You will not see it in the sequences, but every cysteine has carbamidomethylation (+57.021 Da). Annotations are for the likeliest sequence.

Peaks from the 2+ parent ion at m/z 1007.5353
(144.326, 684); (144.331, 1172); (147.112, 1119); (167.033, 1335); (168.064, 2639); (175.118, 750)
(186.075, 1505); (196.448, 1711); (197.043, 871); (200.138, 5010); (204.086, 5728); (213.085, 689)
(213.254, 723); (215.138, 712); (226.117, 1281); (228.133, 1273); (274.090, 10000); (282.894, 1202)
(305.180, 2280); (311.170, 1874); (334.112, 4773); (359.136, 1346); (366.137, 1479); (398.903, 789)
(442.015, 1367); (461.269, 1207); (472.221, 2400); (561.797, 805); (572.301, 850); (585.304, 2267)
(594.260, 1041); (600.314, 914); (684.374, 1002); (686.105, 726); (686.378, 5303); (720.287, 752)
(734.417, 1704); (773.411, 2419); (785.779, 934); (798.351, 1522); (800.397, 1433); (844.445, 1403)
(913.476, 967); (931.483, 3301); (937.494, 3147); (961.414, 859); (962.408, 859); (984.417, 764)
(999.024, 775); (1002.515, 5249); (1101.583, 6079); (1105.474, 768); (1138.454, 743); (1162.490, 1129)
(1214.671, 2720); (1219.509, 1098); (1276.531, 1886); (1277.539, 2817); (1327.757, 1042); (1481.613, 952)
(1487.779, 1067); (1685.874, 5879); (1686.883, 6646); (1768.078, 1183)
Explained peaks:
* 147.112 = y_1
* 305.180 = y_3
* 461.269 = y_5
* 686.378 = y_7
* 773.411 = y_8
* 844.445 = y_9
* 931.483 = y_10
* 1002.515 = y_11
* 1101.583 = y_12
* 1214.671 = y_13
* 1327.757 = y_14
* 1487.779 = y_15
* 1685.874 = y_17
* 800.397 = b_7
* 913.476 = b_8
* 200.138 = y_2-H2O
* 572.301 = y_6-NH3
* 311.170 = b_3-H2O
* 999.024 = prec-NH3²⁺
* 359.136 = int PTC
* 472.221 = int PTCL
* 585.304 = int PTCLI
* 684.374 = int PTCLIV
* 1686.883 = y_17 M+1
Candidate: [Acetyl]-SAKPTCLIVASASPQGVSAK
Match probability: 95%
Formula: C86H148N24O29S
Calculated mass: 2013.0565 Da
Precursor mass error: -0.2 ppm
Intensity explained: 49%
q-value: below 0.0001
From protein: Glutamine amidotransferase-like class 1 domain-containing protein 1 (gatd1, A0A671WGE7)
Organism: Sparus aurata
Measured neutral mass: 2013.056 Da

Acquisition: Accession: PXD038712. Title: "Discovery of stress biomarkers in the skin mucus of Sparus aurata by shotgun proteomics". Species sampled: Sparus aurata. The sample: material: skin mucus; treatment: hypoxia. Proteins were proteolysed with trypsin. The peptides were measured on Q Exactive.